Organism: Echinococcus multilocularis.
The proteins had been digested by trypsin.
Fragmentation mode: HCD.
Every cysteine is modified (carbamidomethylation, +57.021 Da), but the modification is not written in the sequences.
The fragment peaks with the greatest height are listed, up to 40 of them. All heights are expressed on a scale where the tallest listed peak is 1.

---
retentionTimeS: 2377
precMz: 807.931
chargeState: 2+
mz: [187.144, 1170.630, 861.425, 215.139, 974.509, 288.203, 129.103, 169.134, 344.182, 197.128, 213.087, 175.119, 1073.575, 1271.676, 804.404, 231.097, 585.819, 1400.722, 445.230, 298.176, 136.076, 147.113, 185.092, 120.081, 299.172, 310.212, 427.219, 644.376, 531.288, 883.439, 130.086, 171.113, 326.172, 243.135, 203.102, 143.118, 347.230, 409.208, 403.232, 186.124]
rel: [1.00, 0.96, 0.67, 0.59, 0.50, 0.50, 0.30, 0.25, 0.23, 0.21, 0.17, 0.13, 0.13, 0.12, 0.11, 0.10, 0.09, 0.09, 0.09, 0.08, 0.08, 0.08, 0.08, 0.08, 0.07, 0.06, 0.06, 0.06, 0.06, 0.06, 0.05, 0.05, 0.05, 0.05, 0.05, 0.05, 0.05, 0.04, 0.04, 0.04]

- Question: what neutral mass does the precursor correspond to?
  In daltons, 1613.847, from (m/z − 1.00728) × 2.

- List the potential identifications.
  1. TLETPVLGCLQDLR 99%

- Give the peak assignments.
  143.118 [LG-CO internal], 171.113 [LG internal], 175.119 [y1], 187.144 [a2], 197.128 [b2-H2O], 203.102 [ET-CO internal], 213.087 [ET-H2O internal], 215.139 [b2], 231.097 [ET internal], 243.135 [LE internal], 288.203 [y2], 298.176 [TPV internal], 310.212 [PVL internal], 326.172 [b3-H2O], 344.182 [b3], 403.232 [y3], 427.219 [b4-H2O], 445.230 [b4], 531.288 [y4], 585.819 [y10 2+], 644.376 [y5], 804.404 [y6], 861.425 [y7], 974.509 [y8], 1073.575 [y9], 1170.630 [y10], 1271.676 [y11], 1400.722 [y12]

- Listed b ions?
  b2, b3 and b4.

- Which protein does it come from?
  CLIP associating protein 1 (EmuJ_000910700, A0A068YGV2), residues 94 to 107.

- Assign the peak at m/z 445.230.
  m/z 445.230 = b4; the first 4 residues (TLET), charge 1+.

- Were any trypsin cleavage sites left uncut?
  Missed sites: 0.